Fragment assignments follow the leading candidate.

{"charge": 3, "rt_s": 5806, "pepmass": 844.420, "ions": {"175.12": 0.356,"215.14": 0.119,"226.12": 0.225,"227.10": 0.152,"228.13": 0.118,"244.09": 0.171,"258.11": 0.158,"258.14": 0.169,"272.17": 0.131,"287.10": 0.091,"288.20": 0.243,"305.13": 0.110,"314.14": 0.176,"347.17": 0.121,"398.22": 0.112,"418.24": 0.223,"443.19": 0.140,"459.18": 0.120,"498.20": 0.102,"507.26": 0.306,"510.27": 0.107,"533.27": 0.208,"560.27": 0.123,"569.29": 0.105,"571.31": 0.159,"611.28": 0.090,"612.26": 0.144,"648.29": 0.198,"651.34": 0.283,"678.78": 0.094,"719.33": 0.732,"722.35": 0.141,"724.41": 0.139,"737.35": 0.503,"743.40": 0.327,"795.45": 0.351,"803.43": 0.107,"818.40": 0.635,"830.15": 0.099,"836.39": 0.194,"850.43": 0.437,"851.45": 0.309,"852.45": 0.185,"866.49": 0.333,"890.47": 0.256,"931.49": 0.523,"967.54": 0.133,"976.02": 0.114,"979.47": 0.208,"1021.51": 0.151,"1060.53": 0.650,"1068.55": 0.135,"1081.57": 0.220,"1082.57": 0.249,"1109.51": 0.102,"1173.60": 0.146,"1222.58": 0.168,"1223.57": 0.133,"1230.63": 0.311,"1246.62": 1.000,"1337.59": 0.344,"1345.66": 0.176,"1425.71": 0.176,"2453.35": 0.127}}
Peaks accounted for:
507.26	y4
737.35	y6 +TE
850.43	y7 +L
979.47	y8 +E
1222.58	y10 +DQ
1337.59	y11 +D
510.27	b5
724.41	b7 +TL
795.45	b8 +A
398.22	b8 2+
866.49	b9 +A
967.54	b10 +T
1081.57	b11 +N
258.14	y2-NH3
719.33	y6-H2O
1082.57	b11 isotope
Candidate peptides:
1. GRPAQTLAATNLDDQELTETMQK [confident]
PTMs: none; Elemental formula: C104H175N31O40S; Bonds covered: 12 of 22; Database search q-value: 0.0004; Residues whose order the peaks leave open: G1-Q5, T6-L7, D14-Q15, T18-E19, T20-K23

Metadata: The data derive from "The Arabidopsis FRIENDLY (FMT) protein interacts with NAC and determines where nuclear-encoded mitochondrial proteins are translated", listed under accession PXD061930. The sample material stems from Arabidopsis thaliana. Experimental condition: material: seedlings; time: 8 days growth, 6 h biotin labelling; medium: liquid medium; extract: streptavidin-purified biotinylated proteins, on-bead trypsin digest. The peptides come from proteins digested with trypsin. Run on Q Exactive Plus.